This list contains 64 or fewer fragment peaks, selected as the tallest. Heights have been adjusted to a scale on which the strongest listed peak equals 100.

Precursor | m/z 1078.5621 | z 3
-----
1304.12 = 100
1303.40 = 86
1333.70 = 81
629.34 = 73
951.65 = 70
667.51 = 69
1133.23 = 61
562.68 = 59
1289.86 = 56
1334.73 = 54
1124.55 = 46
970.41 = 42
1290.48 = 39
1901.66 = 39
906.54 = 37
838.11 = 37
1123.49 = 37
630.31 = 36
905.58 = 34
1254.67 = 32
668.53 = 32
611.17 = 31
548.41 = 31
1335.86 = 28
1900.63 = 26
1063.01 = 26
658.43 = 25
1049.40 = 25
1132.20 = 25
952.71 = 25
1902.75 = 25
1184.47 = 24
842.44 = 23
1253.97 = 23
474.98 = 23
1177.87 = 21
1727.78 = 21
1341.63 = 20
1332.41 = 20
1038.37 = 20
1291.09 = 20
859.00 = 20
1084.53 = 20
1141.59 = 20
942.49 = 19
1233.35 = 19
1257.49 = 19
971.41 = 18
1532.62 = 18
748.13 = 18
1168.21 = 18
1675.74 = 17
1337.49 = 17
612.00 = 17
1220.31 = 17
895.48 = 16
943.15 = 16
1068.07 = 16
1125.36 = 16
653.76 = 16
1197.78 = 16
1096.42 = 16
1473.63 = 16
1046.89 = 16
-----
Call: [TMT6plex]-EK[TMT6plex]PYFPIPEDC[Nethylmaleimide]TFIQNVPLEDR (90%)
Mods: a TMT 6/10/11-plex tag on the N-terminus, a TMT 6/10/11-plex tag on K2 and N-ethylmaleimide on C11; Molecular formula: C143[13C]8H227N31[15N]2O43S; Theoretical neutral mass: 3232.6520 Da; Precursor error: +3.8 ppm; Intensity explained: 36%; Bonds covered: 6 of 21; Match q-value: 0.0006; Protein match: Heterogeneous nuclear ribonucleoprotein U (Hnrnpu, Q8VEK3); Location: 439-460; Organism: Mus musculus; Neutral mass: 3232.664 Da
Fragment matches: {"b5++": 562.68, "b6++ or y5-H2O": 611.17, "y5": 629.34, "y5 isotope": 630.31, "b7++": 667.51, "y13++ or b10++": 838.11, "y7": 842.44, "b11-H2O++": 943.15, "y8": 970.41, "y8 isotope": 971.41, "y17-H2O++": 1046.89, "b5": 1123.49, "b16++": 1253.97, "b17++": 1303.40, "b7": 1333.70, "b7 isotope": 1334.73, "y15": 1900.63}

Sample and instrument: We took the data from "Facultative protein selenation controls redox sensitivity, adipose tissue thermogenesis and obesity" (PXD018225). The biological material was derived from Mus musculus. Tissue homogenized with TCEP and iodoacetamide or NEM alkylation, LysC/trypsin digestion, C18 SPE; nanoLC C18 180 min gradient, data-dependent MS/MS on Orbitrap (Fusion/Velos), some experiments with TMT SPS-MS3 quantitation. Enzyme: trypsin. The spectra come from LTQ Orbitrap Velos, and fragmentation was by CID. Fragment m/z values are accurate only to about 0.5.